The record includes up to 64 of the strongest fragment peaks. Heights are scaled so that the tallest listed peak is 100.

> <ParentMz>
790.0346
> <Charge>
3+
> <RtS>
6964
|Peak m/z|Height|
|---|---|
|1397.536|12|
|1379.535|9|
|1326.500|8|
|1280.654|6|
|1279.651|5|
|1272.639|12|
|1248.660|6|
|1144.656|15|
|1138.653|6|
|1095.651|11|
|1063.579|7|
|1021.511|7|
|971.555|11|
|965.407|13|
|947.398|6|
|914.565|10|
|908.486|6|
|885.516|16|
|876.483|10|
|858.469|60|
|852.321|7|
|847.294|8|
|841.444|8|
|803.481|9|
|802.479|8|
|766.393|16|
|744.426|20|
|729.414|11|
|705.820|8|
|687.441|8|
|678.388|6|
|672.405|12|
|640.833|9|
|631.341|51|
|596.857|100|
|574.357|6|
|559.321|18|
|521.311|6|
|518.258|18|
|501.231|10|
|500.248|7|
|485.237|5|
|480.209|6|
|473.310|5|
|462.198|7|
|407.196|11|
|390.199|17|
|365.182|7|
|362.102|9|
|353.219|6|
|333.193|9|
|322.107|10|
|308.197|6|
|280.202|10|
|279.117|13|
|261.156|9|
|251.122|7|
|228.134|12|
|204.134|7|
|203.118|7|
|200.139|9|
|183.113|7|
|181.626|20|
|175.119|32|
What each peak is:
y7 858.469
y5 631.341
y6 744.426
y4 518.258
y3 390.199
b9 965.407
b13 1397.536
y11 1272.639
y8 971.555
y4-NH3 501.231
b13-H2O 1379.535
internal MDD 362.102
b12 1326.500
y7-NH3 841.444
y4-NH3++ 251.122
y4-H2O 500.248
b5-H2O 462.198
b8 852.321
b9-H2O 947.398
b5 480.209
internal LQNE 485.237
Best match: TSGFSPDC[+57.0215]IMDDAINILQNEK
Est. probability: 0.99
Modified residues: carbamidomethylation on C8
Molecular formula: C99H158N26O37S2
Theoretical neutral mass: 2367.0723 Da
Error: +4.1 ppm
Cleavages seen: 11 of 20
Neutral mass: 2367.082 Da

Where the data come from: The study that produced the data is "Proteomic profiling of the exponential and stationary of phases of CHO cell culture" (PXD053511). The sample was obtained from Cricetulus griseus. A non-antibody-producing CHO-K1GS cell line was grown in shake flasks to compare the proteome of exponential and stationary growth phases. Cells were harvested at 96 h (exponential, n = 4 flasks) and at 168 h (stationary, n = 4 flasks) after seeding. The protease used was trypsin. The instrument in this experiment was Orbitrap Eclipse; ions were fragmented by HCD.